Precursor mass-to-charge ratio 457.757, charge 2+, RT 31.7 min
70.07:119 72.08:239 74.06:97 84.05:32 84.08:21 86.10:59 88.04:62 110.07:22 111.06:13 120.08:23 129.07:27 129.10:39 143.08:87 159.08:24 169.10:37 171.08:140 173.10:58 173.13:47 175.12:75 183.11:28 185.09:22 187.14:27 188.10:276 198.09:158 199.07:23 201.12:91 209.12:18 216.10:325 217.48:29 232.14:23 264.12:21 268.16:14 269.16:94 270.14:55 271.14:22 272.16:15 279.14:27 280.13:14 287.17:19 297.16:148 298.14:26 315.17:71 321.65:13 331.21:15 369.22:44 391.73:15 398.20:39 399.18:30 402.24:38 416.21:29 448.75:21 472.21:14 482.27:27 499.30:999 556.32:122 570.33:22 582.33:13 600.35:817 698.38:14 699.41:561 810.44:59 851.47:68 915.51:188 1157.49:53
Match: NTVTPAVGR (firm)
Theoretical neutral mass: 913.4981 Da
Share of listed intensity explained: 76%
Cleavages seen: 7 of 8
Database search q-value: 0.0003
Species: Homo sapiens
Peak assignments:
y5	499.30
y6	600.35
y7	699.41
b2	216.10
a2	188.10
Imm-V	72.08
b2-H2O	198.09
b3-H2O	297.16
Imm-P	70.07
Imm-T	74.06
internal-TV	201.12
y1	175.12
b3	315.17
internal-TPA	270.14
internal-TV-CO	173.13
internal-VTPA	369.22
b4-H2O	398.20
y4	402.24
internal-PA	169.10
b4-NH3	399.18
b4	416.21
internal-TV-H2O	183.11
y5-NH3	482.27
b3-NH3	298.14
b2-NH3	199.07
y2	232.14
p-H2O(2+)	448.75
a3	287.17
y3	331.21
y8-H2O(2+)	391.73
internal-PAV	268.16
y6-H2O	582.33

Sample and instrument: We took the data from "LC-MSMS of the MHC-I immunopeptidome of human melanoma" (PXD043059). Species of origin: Homo sapiens. Sample details: extract: MHC class I immunoprecipitated peptides. The samples were not digested with a protease. Mass spectrometer: orbitrap.